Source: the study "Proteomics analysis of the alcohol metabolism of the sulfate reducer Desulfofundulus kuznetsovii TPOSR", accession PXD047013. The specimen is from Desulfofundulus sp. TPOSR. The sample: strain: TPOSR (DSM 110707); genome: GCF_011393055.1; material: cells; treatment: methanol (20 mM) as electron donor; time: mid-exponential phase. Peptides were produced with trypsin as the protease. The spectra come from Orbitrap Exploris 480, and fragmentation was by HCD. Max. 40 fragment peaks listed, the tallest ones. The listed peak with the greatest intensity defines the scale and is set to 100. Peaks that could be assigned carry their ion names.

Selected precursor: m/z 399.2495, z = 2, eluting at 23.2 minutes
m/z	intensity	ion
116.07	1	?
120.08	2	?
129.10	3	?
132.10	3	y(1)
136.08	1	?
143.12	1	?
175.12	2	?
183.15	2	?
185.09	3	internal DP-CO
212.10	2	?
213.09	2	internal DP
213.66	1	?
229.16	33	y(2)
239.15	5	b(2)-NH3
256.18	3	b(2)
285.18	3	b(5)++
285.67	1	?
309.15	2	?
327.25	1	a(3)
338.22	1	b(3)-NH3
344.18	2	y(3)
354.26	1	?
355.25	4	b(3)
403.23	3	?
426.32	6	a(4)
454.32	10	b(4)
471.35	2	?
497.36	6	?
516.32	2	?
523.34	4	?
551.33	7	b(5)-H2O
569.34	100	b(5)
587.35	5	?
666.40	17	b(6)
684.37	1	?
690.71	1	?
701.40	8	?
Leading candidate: VRVVDPL, probability 0.98
Precursor mass error: +4.7 ppm | Intensity explained: 79% | Bonds covered: 5 of 6 | Precursor neutral mass: 796.484 Da | Specificity: one end was not made by the enzyme | Stretches of unproven order: V1-R2